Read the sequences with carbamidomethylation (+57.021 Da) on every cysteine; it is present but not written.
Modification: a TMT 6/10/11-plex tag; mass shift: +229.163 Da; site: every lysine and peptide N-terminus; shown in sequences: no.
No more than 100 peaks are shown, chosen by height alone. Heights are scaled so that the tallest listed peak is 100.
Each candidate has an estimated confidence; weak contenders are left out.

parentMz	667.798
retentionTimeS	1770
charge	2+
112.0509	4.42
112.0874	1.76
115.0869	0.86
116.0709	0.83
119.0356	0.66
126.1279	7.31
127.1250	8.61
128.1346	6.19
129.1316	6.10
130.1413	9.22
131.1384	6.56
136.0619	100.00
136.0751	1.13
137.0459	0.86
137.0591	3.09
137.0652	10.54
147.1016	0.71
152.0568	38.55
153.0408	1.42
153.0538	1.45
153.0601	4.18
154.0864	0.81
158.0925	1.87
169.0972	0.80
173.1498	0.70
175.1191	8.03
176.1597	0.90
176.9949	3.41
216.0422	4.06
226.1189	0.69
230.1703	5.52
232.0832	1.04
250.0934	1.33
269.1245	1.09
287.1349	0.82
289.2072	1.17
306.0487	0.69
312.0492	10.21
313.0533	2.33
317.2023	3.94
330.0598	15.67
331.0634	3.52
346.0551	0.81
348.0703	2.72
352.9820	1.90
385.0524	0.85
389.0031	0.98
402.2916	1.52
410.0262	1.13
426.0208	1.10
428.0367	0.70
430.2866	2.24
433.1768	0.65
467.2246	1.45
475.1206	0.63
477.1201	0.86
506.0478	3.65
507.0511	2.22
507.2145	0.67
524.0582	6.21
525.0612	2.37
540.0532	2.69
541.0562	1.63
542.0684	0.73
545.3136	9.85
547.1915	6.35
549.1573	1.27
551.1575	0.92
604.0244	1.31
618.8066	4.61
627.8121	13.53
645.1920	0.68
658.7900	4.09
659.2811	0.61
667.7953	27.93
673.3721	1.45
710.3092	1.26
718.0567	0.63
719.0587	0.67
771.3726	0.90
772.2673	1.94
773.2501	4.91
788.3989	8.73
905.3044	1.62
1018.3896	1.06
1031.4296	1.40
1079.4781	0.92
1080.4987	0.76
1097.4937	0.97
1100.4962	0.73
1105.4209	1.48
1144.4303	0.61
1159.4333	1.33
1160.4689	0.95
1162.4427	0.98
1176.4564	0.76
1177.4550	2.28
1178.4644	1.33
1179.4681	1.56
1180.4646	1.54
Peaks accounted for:
y1 +R: 175.12
y3 +Y[Phospho]E: 547.19
y6 +DQD: 905.30
y7 +I: 1018.39
b1 +S: 317.20
b2 +I: 430.29
b3 +D: 545.31
b4 +Q: 673.37
b5 +D: 788.40
b6 +Y[Phospho]: 1031.43
b7 +E: 1160.47
y1-NH3: 158.09
y2-NH3: 287.13
y4-NH3: 645.19
y5-H2O: 772.27
y5-NH3: 773.25
b5-NH3: 771.37
a1: 289.21
a2: 402.29
p-H3PO4 2+: 618.81
p-H2O 2+: 658.79
p-NH3 2+: 659.28
p 2+: 667.80
immonium R-NH3: 112.09
immonium Y: 136.08
immonium Y(ph): 216.04
tag ion: 230.17
reporter ion: 126.13
reporter ion: 127.13
reporter ion: 128.13
reporter ion: 129.13
reporter ion: 130.14
reporter ion: 131.14
Peptide candidates:
1. SIDQDY[Phospho]ER - 0.99
Mods: phosphorylation on Y6
Chemical formula: C50[13C]4H85N13[15N]O23P
Theoretical neutral mass: 1333.5754 Da
Explained intensity: 35%
Cleavages seen: 7 of 7
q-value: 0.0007
From protein: Tight junction protein 2 (TJP2, Q9UDY2)
Residues: 244-251
Taxon: Homo sapiens
Observed mass: 1333.581 Da
Order taken from the database: none

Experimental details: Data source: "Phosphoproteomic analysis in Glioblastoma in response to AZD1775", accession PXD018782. The sample was prepared from Homo sapiens. Experimental condition: strain: patient-derived xenograft line GBM22; material: glioblastoma xenograft tumour tissue; health: glioblastoma; method: TMT6plex labelling. Cleaved with trypsin. Fragmentation technique: HCD.